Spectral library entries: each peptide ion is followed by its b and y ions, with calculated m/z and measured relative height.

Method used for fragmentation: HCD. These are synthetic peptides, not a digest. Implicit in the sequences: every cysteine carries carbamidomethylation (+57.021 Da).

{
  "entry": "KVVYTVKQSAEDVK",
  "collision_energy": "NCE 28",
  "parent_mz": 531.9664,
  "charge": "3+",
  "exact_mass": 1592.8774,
  "productMz": [147.1128,228.1707,246.1812,281.1476,327.2391,361.2082,388.6929,409.7604,452.7404,473.7896,490.2508,502.2746,517.3057,552.7984,561.2878,591.3501,617.3455,634.3301,648.3199,674.8590,683.8643,690.4185,724.3932,733.3985,776.3785,818.5134,904.4734,946.5720,1003.5419,1104.5895,1267.6528],
  "intensity": [0.25,0.17,1.00,0.01,0.08,0.06,0.04,0.01,0.11,0.04,0.02,0.03,0.03,0.09,0.06,0.06,0.02,0.18,0.19,0.51,0.47,0.12,0.04,0.33,0.14,0.05,0.06,0.01,0.01,0.02,0.01],
  "assignment": ["y1","b2","y2","y5++","b3","y3","y7++","b7++","y8++","b8++","y4","y9++","b9++","y10++","y5","b5","b11++","y11++","y6","b12++","y12++","b6","b13++","y13++","y7","b7","y8","b8","y9","y10","y11"]
}

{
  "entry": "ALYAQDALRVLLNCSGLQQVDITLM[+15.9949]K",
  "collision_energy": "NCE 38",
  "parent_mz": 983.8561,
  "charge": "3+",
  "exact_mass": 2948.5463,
  "productMz": [147.1128,185.1284,294.1482,348.1918,407.2323,419.2289,501.7720,508.2799,621.3640,662.3144,736.3909,835.4594,963.5179,1002.5367,1101.6051,1144.6268,1214.6892,1327.7732,1441.8162],
  "intensity": [0.23,0.63,1.00,0.62,0.30,0.14,0.13,0.54,0.19,0.08,0.26,0.13,0.10,0.40,0.24,0.10,0.39,0.17,0.17],
  "assignment": ["y1","b2","y2","b3","y3","b4","b9++","y4","y5","b6","y6","y7","y8","b9","b10","y20++","b11","b12","b13"]
}

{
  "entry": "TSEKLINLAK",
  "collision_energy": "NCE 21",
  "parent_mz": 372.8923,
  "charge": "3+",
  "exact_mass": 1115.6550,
  "productMz": [147.1128,166.1206,189.0870,218.1499,223.1421,279.6841,280.1579,318.1296,331.2340,336.2262,336.7000,393.7214,400.2737,445.2769,446.2245,450.2635,464.7949,508.3109,558.3610,671.4450,786.4356,799.5400,899.5197],
  "intensity": [0.07,0.01,0.13,0.08,0.01,0.01,0.01,0.01,0.07,0.01,0.01,0.01,0.12,0.24,0.02,0.01,0.22,1.00,0.12,0.16,0.02,0.04,0.01],
  "assignment": ["y1","y3++","b2","y2","y4++","y5++","b5++","b3","y3","y6++","b6++","b7++","y7++","y4","b4","b8++","y8++","y9++","y5","y6","b7","y7","b8"]
}

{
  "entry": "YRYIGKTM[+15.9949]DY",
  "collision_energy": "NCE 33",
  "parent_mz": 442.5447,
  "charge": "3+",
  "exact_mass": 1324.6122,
  "productMz": [182.0812,297.1081,320.1717,441.7452,483.2350,515.2629,545.1912,572.7764,596.3191,653.3406,730.3076,781.4355],
  "intensity": [0.91,0.07,0.97,0.15,1.00,0.12,0.07,0.26,0.29,0.31,0.28,0.34],
  "assignment": ["y1","y2","b2","b7++","b3","b8++","y4","b9++","b4","b5","y6","b6"]
}